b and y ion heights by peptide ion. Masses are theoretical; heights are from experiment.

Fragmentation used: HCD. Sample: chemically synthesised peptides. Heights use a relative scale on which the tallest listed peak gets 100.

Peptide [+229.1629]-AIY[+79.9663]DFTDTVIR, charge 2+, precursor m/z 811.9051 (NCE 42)
175.119(86)[y1] 288.203(18)[y2] 301.207(73)[b1] 387.271(10)[y3] 414.291(39)[b2] 488.319(100)[y4]
603.346(9)[y5] 657.321(11)[b3] 704.394(6)[y6] 772.348(52)[b4] 851.462(33)[y7] 919.416(14)[b5]
966.489(6)[y8] 1020.464(2)[b6] 1135.491(12)[b7] 1209.519(4)[y9] 1236.539(1)[b8] 1322.603(3)[y10]

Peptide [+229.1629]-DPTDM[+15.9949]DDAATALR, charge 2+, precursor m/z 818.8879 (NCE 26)
175.119(21)[y1] 288.203(2)[y2] 345.197(100)[b1] 359.240(3)[y3] 442.250(2)[b2] 460.288(2)[y4]
531.325(2)[y5] 543.298(3)[b3] 602.362(51)[y6] 646.793(13)[y12(2+)] 658.325(57)[b4] 717.389(26)[y7]
805.360(2)[b5] 832.416(4)[y8] 920.387(16)[b6] 979.451(28)[y9] 1035.414(31)[b7] 1094.478(3)[y10]
1106.451(4)[b8] 1177.488(3)[b9] 1278.536(2)[b10] 1292.579(53)[y12] 1349.573(3)[b11] 1462.657(8)[b12]

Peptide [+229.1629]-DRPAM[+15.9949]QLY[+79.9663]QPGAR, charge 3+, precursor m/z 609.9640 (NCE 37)
175.119(91)[y1] 200.619(4)[y4(2+)] 246.156(19)[y2] 251.153(24)[b2(2+)] 303.178(11)[y3] 335.198(18)[b4(2+)]
345.197(26)[b1] 400.230(100)[y4] 408.715(19)[b5(2+)] 442.705(4)[y7(2+)] 472.745(13)[b6(2+)] 501.298(16)[b2]
528.289(25)[y5] 529.287(39)[b7(2+)] 650.802(25)[b8(2+)] 714.831(42)[b9(2+)] 742.347(5)[y12(2+)] 771.319(58)[y6]
791.868(11)[b11(2+)] 827.387(8)[b12(2+)] 884.403(46)[y7]

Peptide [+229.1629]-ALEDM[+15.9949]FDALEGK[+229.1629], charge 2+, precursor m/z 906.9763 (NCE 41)
301.207(94)[b1] 376.276(23)[y1] 414.291(45)[b2] 433.297(72)[y2] 543.334(41)[b3] 562.340(36)[y3]
658.361(100)[b4] 675.424(21)[y4] 746.461(45)[y5] 805.396(2)[b5] 861.488(14)[y6] 1008.556(9)[y7]
1067.492(3)[b7] 1138.529(2)[b8]

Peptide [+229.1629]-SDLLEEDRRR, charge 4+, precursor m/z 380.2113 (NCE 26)
163.112(20)[y3(3+)] 166.114(1)[y2(2+)] 175.119(12)[y1] 201.454(2)[y4(3+)] 244.164(11)[y3(2+)] 244.468(2)[y5(3+)]
287.483(3)[y6(3+)] 301.678(4)[y4(2+)] 317.202(5)[b1] 325.177(12)[y7(3+)] 362.872(4)[y8(3+)] 366.199(9)[y5(2+)]
430.720(60)[y6(2+)] 432.229(100)[b2] 487.262(29)[y7(2+)] 545.313(62)[b3] 658.397(4)[b4] 1031.509(4)[b7]

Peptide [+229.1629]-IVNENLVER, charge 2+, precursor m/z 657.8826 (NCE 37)
175.119(92)[y1] 304.162(9)[y2] 343.254(54)[b1] 403.230(7)[y3] 442.323(30)[b2] 516.314(9)[y4]
556.366(23)[b3] 630.357(32)[y5] 685.408(47)[b4] 759.400(10)[y6] 799.451(100)[b5] 873.442(35)[y7]
912.535(65)[b6] 972.511(87)[y8] 1011.604(23)[b7] 1140.646(31)[b8]

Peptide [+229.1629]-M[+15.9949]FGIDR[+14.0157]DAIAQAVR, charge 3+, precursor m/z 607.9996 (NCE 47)
175.119(100)[y1] 274.187(11)[y2] 329.206(6)[y6(2+)] 345.224(14)[y3] 377.206(6)[b1] 473.283(14)[y4]
507.296(30)[y9(2+)] 524.274(2)[b2] 544.320(40)[y5] 564.810(4)[y10(2+)] 581.295(5)[b3] 583.297(2)[b8(2+)]
639.839(2)[b9(2+)] 649.862(3)[y12(2+)] 657.404(22)[y6] 694.380(4)[b4] 723.397(9)[y13(2+)] 728.441(42)[y7]
809.406(5)[b5] 843.468(27)[y8] 1128.612(2)[y10]

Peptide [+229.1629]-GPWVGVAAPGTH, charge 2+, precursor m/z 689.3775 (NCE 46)
156.077(100)[y1] 257.124(13)[y2] 287.192(19)[b1] 314.146(8)[y3] 384.244(4)[b2] 411.199(12)[y4]
570.324(27)[b3] 669.392(14)[b4] 726.414(38)[b5] 825.482(12)[b6] 896.519(6)[b7] 967.556(1)[b8]

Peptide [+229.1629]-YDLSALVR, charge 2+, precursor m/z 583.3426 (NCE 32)
175.119(100)[y1] 274.187(5)[y2] 387.271(2)[y3] 393.234(14)[b1] 458.309(3)[y4] 508.260(73)[b2]
545.341(11)[y5] 621.345(11)[b3] 658.425(80)[y6] 708.377(21)[b4] 773.452(26)[y7] 779.414(82)[b5]
892.498(95)[b6] 991.566(43)[b7]

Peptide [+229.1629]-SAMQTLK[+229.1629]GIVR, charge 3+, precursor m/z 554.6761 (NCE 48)
175.119(100)[y1] 274.187(9)[y2] 317.202(34)[b1] 387.271(6)[y3] 388.239(65)[b2] 401.279(3)[y5(2+)]
444.293(20)[y4] 457.821(3)[y6(2+)] 508.345(5)[y7(2+)] 519.280(52)[b3] 609.868(20)[b7(2+)] 637.894(5)[y9(2+)]
638.378(32)[b8(2+)] 647.338(33)[b4] 673.413(7)[y10(2+)] 694.920(3)[b9(2+)] 748.386(22)[b5] 801.551(4)[y5]
861.470(9)[b6] 914.635(3)[y6] 1015.683(4)[y7] 1143.741(4)[y8] 1275.750(4)[b8]

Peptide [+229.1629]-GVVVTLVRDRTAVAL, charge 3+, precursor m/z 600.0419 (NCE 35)
132.102(68)[y1] 203.139(76)[y2] 287.192(14)[b1] 386.260(32)[b2] 485.328(100)[b3] 527.353(32)[b8(2+)]
557.341(19)[y10(2+)] 584.397(59)[b4] 584.866(95)[b9(2+)] 630.393(62)[y6] 685.445(59)[b5] 706.933(27)[y13(2+)]
745.420(35)[y7] 756.467(11)[y14(2+)] 798.529(22)[b6]